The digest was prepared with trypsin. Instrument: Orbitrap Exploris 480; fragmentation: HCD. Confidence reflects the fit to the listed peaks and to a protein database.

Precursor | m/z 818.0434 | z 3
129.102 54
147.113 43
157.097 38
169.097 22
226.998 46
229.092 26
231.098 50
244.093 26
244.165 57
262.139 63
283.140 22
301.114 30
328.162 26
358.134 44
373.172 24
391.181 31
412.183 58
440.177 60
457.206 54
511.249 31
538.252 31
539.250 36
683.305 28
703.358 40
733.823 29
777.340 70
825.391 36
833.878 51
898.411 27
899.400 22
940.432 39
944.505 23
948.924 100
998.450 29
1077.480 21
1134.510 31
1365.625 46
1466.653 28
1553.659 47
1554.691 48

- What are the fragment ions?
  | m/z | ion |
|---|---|
| 129.102 | a2 |
| 147.113 | y1 |
| 157.097 | b2 |
| 229.092 | internal-GGN |
| 231.098 | internal-TE |
| 244.093 | internal-NE |
| 262.139 | y2 |
| 301.114 | internal-GNE |
| 328.162 | b4 |
| 358.134 | internal-GGNE |
| 373.172 | y3-H2O |
| 391.181 | y3 |
| 440.177 | b5-NH3 |
| 457.206 | b5 |
| 538.252 | y4 |
| 539.250 | y9++ |
| 683.305 | y13++ |
| 733.823 | y14++ |
| 777.340 | y15++ |
| 825.391 | y7 |
| 833.878 | y16++ |
| 898.411 | y17++ |
| 940.432 | y8 |
| 948.924 | y18++ |
| 998.450 | y19++ |
| 1077.480 | y9 |
| 1134.510 | y10 |
| 1466.653 | y14 |
| 1553.659 | y15 |

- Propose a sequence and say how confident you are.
  VGGNEVTELSTGSSGHDSSLFEDK (near certain, 99%)